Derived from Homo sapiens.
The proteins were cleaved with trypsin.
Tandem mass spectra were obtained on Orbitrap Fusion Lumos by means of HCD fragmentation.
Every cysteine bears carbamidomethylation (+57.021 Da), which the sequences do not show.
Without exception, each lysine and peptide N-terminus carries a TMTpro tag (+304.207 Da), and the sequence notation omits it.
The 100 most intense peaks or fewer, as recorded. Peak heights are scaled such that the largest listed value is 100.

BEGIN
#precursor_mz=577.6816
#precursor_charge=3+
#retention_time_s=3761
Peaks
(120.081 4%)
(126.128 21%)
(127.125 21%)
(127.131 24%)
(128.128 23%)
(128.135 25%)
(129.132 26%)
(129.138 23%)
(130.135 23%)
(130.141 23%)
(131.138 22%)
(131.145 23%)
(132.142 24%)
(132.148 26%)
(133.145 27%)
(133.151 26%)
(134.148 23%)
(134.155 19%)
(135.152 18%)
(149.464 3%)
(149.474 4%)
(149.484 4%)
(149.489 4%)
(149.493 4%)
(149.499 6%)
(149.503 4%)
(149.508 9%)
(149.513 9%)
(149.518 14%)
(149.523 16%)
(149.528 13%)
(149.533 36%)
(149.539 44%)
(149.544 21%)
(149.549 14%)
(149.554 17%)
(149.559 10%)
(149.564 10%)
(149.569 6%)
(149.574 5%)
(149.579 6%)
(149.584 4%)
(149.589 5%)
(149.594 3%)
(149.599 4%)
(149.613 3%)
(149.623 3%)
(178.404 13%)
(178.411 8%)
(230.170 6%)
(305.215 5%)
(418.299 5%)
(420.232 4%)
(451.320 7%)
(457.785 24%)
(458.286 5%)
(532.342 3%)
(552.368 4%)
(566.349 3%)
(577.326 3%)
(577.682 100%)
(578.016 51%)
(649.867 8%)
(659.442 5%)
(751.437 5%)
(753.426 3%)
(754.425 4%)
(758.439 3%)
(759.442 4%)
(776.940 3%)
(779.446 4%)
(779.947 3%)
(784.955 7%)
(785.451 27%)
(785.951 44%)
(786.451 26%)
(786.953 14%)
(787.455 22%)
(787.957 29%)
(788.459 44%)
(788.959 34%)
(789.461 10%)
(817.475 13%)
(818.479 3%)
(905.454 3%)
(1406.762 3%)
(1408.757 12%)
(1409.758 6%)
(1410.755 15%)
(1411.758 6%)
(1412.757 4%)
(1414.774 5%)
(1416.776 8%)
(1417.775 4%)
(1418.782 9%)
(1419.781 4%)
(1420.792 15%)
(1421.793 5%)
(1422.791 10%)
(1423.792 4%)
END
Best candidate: LNIGDLQVTK plus a sodium ion in place of a proton (+21.982 Da), site not determined
Probability correct: 40%
Other contenders: anything else 60%
Measured neutral mass: 1730.023 Da
Peak identities: y1 at 451.320 | y2 at 552.368 | b1 at 418.299 | b2 at 532.342 | precursor+++ at 577.682 | intact tag at 305.215 | reporter at 126.128 | reporter at 127.125 | reporter at 127.131 | reporter at 128.128 | reporter at 128.135 | reporter at 129.132 | reporter at 129.138 | reporter at 130.135 | reporter at 130.141 | reporter at 131.138 | reporter at 131.145 | reporter at 132.142 | reporter at 132.148 | reporter at 133.145 | reporter at 133.151 | reporter at 134.148 | reporter at 134.155 | reporter at 135.152 | precursor+++ iso1 at 578.016